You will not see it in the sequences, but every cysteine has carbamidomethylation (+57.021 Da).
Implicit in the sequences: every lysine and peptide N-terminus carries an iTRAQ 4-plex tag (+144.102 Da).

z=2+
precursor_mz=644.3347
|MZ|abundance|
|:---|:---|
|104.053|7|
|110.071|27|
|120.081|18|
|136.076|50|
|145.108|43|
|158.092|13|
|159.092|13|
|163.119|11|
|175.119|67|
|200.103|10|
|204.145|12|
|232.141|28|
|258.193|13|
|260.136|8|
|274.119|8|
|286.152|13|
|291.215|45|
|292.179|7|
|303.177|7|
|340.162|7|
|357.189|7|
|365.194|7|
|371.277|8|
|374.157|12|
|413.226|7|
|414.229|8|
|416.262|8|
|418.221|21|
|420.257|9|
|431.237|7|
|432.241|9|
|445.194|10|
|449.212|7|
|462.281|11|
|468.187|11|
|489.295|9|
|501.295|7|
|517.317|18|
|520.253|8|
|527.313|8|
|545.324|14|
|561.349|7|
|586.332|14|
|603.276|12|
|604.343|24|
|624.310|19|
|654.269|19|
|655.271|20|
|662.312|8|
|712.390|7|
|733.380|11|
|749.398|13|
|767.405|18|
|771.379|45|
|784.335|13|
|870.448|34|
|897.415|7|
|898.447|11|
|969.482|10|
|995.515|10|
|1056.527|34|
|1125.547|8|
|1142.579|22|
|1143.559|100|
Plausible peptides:
* SWVFSYAQR 99%
Formula: C58[13C]3H86N15[15N]O15; Bonds covered: 6 of 8; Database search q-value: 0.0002; Source protein: SPRY domain-containing protein 4 (Spryd4, Q91WK1); Residues: 121-129; Protein's organism: Mus musculus; Observed mass: 1286.655 Da; Order not fixed by the main ion series: S5-A7
Interpreted peaks: 175.119 -> y1, 303.177 -> y2, 624.310 -> y5, 771.379 -> y6, 870.448 -> y7, 1056.527 -> y8, 232.141 -> b1, 418.221 -> b2, 158.092 -> y1-NH3, 286.152 -> y2-NH3, 357.189 -> y3-NH3, 520.253 -> y4-NH3, 733.380 -> b5-H2O, 204.145 -> a1, 489.295 -> a3, 120.081 -> imm. F, 136.076 -> imm. Y, 159.092 -> imm. W, 145.108 -> intact tag

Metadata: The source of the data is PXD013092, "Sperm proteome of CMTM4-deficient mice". Sample from Mus musculus. Experimental condition: material: sperm; itraq mix: Cmtm4 knockout and wild type. Enzymatic digestion was performed using trypsin. The mass spectrometer was Q Exactive.